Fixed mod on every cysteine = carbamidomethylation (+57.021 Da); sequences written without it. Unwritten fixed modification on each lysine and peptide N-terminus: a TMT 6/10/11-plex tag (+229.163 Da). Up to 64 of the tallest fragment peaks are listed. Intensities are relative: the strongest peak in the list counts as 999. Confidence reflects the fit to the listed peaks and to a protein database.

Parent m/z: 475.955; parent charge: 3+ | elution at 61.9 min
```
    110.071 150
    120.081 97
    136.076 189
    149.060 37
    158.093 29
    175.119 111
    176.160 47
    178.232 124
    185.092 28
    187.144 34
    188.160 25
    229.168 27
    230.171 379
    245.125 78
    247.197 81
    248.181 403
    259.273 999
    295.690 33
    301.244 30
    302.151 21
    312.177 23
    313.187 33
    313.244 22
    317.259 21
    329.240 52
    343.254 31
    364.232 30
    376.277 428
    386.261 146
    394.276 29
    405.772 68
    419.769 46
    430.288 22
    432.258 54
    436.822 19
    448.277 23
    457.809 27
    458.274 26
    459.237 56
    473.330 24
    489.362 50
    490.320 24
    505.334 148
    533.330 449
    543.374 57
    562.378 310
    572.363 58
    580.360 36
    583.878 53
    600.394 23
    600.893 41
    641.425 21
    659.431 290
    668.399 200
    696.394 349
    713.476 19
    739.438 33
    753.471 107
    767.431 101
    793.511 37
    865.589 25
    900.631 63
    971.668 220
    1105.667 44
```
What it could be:
* VGFYAPSVK - very strong, 99%
Mods: only the fixed ones; Formula: C63[13C]8H110N12[15N]2O16; Bond coverage: 7 of 8; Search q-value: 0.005; Taxon: Bacillus subtilis
Annotated peaks: 376.277 (y1), 562.378 (y3), 659.431 (y4), 329.240 (b1), 386.261 (b2), 533.330 (b3), 696.394 (b4), 767.431 (b5), 641.425 (y4-H2O), 301.244 (a1), 505.334 (a3), 668.399 (a4), 739.438 (a5), 120.081 (imm F), 136.076 (imm Y), 230.171 (tag ion)

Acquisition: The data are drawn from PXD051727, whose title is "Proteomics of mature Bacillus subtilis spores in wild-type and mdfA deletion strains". Sample organism: Bacillus subtilis PY79. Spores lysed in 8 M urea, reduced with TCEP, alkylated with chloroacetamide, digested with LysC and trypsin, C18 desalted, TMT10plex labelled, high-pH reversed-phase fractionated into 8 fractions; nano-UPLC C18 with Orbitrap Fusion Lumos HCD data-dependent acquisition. Enzymatic digestion was performed using trypsin.